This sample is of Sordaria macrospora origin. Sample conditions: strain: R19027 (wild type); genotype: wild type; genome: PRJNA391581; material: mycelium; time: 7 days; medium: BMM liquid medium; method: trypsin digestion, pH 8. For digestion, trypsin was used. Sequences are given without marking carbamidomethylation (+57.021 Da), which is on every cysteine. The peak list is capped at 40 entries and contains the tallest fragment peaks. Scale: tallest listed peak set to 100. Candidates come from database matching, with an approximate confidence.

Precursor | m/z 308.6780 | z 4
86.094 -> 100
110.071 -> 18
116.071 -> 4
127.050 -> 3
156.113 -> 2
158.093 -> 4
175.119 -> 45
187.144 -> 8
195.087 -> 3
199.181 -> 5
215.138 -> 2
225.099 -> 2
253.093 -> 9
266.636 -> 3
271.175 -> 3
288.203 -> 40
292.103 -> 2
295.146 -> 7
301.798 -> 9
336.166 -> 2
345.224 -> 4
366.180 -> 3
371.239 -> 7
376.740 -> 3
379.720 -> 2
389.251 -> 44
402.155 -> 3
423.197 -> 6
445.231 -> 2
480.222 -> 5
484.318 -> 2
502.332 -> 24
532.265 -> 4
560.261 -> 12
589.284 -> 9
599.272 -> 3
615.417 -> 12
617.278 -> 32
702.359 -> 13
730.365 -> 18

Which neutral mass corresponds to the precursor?
Result 1230.683 Da; calc: (m/z − 1.00728) × 4.

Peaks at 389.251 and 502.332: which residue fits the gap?
The separation is 113.081, consistent with leucine or isoleucine (L/I) at residue mass 113.084.

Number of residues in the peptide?
Peptide length = 11 residues.

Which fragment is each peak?
86.094: immonium L/I
110.071: immonium H
158.093: y1-17
175.119: y1
187.144: int(IT-28)
195.087: int(GH)
215.138: int(IT)
225.099: int(DH-28)
253.093: int(DH)
271.175: y2-17
288.203: y2
292.103: b3-18
366.180: int(DHL)
371.239: y3-18
376.740: y6^2+
389.251: y3
423.197: b4
445.231: int(HLGH)
480.222: b5
484.318: y4-18
502.332: y4
589.284: a6
599.272: b6-18
615.417: y5
617.278: b6
730.365: b7

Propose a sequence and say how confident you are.
  GDHLGHLITIR (almost certain)

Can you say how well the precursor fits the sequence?
Compared with the calculated m/z (308.6781), the error amounts to -0.3 ppm.

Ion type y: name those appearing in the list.
y1, y2, y3, y4, y5 and y6.

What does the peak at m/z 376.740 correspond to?
Identity of m/z 376.740: y6^2+ - the last 6 residues (HLITIR), charge 2+.

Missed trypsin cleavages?
None present.